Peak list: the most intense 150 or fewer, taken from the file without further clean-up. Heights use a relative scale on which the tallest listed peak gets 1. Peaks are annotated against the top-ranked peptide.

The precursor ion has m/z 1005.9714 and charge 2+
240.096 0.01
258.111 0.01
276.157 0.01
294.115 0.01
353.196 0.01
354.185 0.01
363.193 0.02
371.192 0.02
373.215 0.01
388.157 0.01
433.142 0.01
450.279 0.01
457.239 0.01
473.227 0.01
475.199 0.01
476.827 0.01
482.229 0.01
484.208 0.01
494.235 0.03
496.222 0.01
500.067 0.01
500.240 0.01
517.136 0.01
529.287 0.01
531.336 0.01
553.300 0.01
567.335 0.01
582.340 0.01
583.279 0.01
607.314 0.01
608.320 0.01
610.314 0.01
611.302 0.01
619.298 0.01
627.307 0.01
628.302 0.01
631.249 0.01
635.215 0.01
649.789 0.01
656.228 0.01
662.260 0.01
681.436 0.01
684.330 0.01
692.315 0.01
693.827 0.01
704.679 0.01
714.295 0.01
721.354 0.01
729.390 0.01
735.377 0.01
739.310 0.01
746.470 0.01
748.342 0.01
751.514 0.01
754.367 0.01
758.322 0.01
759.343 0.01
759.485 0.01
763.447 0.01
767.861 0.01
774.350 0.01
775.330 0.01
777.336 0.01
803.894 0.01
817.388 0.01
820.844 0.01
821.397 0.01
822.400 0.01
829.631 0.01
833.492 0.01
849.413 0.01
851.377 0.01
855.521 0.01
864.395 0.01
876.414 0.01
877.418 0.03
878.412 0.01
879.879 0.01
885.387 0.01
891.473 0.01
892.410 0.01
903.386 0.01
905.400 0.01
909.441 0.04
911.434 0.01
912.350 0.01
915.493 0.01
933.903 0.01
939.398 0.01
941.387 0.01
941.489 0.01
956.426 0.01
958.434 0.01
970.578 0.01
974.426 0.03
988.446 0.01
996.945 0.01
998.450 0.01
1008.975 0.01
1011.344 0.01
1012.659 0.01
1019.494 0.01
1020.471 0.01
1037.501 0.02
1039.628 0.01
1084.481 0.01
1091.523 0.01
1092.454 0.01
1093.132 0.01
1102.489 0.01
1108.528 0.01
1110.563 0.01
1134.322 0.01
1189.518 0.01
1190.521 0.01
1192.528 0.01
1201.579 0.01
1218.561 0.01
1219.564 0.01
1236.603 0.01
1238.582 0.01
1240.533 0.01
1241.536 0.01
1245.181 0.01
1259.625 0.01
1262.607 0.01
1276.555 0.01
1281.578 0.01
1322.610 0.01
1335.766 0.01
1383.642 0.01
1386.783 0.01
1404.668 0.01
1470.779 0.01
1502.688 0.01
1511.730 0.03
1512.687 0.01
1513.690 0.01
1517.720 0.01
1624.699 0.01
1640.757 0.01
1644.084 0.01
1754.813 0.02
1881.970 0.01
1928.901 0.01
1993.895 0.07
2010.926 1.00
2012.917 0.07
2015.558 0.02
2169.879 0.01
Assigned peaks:
* 276.157 = y2+ +EK
* 363.193 = y3+ +S
* 494.235 = y4+ +M
* 607.314 = y5+ +I
* 735.377 = y6+ +Q
* 909.441 = y8+ +SS
* 1037.501 = y9+ +Q
* 1108.528 = y10+ +A
* 1236.603 = y11+ +Q
* 1383.642 = y12+ +M(+15.99)
* 692.315 = y12++
* 1640.757 = y14+ +EQ
* 877.418 = y15++ +I
* 258.111 = b2+ +EQ
* 371.192 = b3+ +I
* 500.240 = b4+ +E
* 628.302 = b5+ +Q
* 775.330 = b6+ +M(+15.99)
* 903.386 = b7+ +Q
* 974.426 = b8+ +A
* 1102.489 = b9+ +Q
* 1189.518 = b10+ +S
* 1276.555 = b11+ +S
* 1517.720 = b13+ +QI
* 892.410 = y8-NH3+
* 1019.494 = y9-H2O+
* 1020.471 = y9-NH3+
* 1091.523 = y10-NH3+
* 1219.564 = y11-NH3+
* 240.096 = b2-H2O+
* 482.229 = b4-H2O+
* 758.322 = b6-NH3+
* 885.387 = b7-H2O+
* 956.426 = b8-H2O+
* 1084.481 = b9-H2O+
* 996.945 = prec-H2O++
* 2010.926 = prec+
* 608.320 = y5+ isotope
* 1190.521 = b10+ isotope
Peptide: EQIEQM(+15.99)QAQSSQIMSEK
P(correct): 0.99
Close rivals: none
Modifications: oxidation on M6 | Matched intensity: 72% | Cleavages seen: 14 of 16 | Precursor neutral mass: 2009.928 Da | Order not fixed by the main ion series: E1-Q2, E16-K17

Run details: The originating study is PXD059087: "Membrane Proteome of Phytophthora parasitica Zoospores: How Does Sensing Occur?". This one is from Phytophthora nicotianae. Experimental condition: material: zoospore flagella membrane fraction; time: zoospore stage; medium: V8 liquid medium, then 2% water agar for 7 days, zoospores released in water; extract: membrane-enriched (Mem-PER), SDS-PAGE gel band in-gel tryptic digest. The digestion used trypsin. Measured on timsTOF Pro.